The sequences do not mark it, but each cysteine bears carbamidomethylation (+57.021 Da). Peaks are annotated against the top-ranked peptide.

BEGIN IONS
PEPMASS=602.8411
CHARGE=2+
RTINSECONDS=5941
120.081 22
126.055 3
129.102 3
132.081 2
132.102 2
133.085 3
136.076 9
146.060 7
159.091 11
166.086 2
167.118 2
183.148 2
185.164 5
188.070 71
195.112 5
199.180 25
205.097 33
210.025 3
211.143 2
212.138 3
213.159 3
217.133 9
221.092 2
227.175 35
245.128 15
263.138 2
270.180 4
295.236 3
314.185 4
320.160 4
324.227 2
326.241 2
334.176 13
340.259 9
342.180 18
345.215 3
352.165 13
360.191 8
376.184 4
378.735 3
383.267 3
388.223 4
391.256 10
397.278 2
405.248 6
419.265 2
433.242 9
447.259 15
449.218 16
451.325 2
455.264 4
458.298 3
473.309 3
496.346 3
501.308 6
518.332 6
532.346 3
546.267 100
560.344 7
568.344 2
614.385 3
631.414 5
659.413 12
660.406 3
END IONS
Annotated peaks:
120.081 → Imm-F
136.076 → Imm-Y
159.091 → Imm-W
167.118 → internal PP-28
185.164 → internal LV-28
195.112 → internal PP
199.180 → a2
205.097 → y1
213.159 → internal LV
217.133 → internal PF-28
221.092 → internal GY
227.175 → b2
245.128 → internal PF
270.180 → internal LVG
320.160 → internal VGY
326.241 → internal LLV
340.259 → b3
342.180 → internal PPF
352.165 → y2
383.267 → internal LLVG
433.242 → internal LVGY
449.218 → y3
496.346 → b5
546.267 → y4
631.414 → a6
659.413 → b6
Sequence: ILLVGYPPFW
Probability: 0.99
Modified residues: none
Molecular formula: C64H89N11O12
Precursor error: -1.3 ppm
Intensity explained: 63%
Backbone bonds with an ion: 7 of 9
Neutral mass: 1203.668 Da
Residues whose order the peaks leave open: V4-G5

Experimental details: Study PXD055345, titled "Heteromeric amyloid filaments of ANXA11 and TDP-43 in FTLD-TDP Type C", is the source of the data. Source organism: Homo sapiens. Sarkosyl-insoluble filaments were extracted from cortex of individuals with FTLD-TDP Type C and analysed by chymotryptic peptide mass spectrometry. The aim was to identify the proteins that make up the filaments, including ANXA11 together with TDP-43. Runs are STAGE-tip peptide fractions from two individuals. Sample conditions: material: prefrontal cortex, sarkosyl-insoluble filament extract; clinical group: FTLD-TDP type C; extract: sarkosyl-insoluble, chymotrypsin digest; fraction: 4. The proteins underwent chymotrypsin digestion. Instrument used: Q Exactive Plus. Fragmentation used: HCD.